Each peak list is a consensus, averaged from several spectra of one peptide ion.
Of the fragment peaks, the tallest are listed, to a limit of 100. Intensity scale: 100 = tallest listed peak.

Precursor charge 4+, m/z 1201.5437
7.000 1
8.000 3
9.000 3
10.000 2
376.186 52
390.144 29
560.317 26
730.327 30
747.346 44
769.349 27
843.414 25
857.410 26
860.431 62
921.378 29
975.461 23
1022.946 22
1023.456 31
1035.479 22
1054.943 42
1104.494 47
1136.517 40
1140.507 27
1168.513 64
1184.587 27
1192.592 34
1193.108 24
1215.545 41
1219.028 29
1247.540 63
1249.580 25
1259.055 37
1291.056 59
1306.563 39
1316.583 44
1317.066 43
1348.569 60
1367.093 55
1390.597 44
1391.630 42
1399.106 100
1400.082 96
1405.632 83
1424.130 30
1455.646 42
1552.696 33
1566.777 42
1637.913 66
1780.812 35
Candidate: SGMNPFLLDSEDVFIDLLTDSGTGAVTQSM[Oxidation]QAAM[Oxidation]MRGDEAYSGSR
Match confidence: very low, 35%
Lower-ranked matches: SGMNPFLLDSEDVFIDLLTDSGTGAVTQSM[Oxidation]QAAMM[Oxidation]RGDEAYSGSR, very low, 35%; SGMNPFLLDSEDVFIDLLTDSGTGAVTQSMQAAM[Oxidation]M[Oxidation]RGDEAYSGSR, very low, 20%
Localization is not certain.
Fragment annotation (first sequence): [(769.35, "y7+"), (1054.94, "y19++"), (1168.51, "y22++"), (1219.03, "y23++"), (1247.54, "y24++"), (1291.06, "y25++"), (1348.57, "y26++"), (1399.11, "y27++"), (1455.65, "y28++"), (390.14, "b4+"), (747.35, "b7+"), (860.43, "b8+"), (975.46, "b9+"), (1306.56, "b12+"), (1405.63, "b13+"), (1552.70, "b14+"), (1780.81, "b16+"), (1022.95, "y19-CH4SO++"), (1136.52, "y22-CH4SO++"), (1215.55, "y24-CH4SO++"), (1259.06, "y25-CH4SO++"), (1316.58, "y26-CH4SO++"), (1367.09, "y27-CH4SO++"), (730.33, "b7-NH3+"), (843.41, "b8-NH3+"), (376.19, "FID internal"), (1023.46, "y19-CH4SO++ iso1"), (1317.07, "y26-CH4SO++ iso1")]

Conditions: The sample is from Escherichia coli. The peptide ions were fragmented by HCD.